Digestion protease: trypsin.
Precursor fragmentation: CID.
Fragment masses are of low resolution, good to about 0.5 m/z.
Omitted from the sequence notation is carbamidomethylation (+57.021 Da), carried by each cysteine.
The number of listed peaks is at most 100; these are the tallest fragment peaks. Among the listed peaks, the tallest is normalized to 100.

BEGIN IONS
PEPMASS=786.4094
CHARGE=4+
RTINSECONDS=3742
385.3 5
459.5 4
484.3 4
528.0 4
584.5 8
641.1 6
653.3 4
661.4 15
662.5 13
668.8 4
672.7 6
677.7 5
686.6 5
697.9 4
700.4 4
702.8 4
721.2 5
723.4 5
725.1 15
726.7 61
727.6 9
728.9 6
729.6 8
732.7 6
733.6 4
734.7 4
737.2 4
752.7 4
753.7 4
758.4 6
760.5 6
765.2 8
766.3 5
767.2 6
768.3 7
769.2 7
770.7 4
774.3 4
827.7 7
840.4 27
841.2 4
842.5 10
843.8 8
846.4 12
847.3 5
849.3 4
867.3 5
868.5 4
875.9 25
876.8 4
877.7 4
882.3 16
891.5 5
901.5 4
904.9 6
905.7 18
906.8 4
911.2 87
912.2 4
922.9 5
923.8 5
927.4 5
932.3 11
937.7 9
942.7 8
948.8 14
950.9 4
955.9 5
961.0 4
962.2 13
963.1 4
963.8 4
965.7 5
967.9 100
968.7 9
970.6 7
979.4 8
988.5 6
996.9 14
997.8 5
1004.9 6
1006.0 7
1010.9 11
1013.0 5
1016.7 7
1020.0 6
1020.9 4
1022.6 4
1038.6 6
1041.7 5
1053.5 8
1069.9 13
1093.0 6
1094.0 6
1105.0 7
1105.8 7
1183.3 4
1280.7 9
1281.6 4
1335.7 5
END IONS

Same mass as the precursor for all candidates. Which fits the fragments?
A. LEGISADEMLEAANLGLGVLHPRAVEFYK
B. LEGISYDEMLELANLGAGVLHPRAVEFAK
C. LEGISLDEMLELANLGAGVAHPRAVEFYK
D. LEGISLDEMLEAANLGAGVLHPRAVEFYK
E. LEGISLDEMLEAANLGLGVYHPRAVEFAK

LEGISYDEMLELANLGAGVLHPRAVEFAK, option B. Ion types: b and y; matched: 10 for A, 21 for B, 8 for C, 8 for D and 9 for E.

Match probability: 99%
Ion assignments: y10++ or y17+++ 584.5, y14++ 726.7, y16++ 840.4, b15++ 846.4, y17++ or y24-H2O+++ 875.9, y18++ 932.3, y26+++ 948.8, y27+++ 967.9, b19-H2O++ 979.4, y19++ 996.9, y28+++ 1010.9, b11+ 1280.7, b11+ iso1 1281.6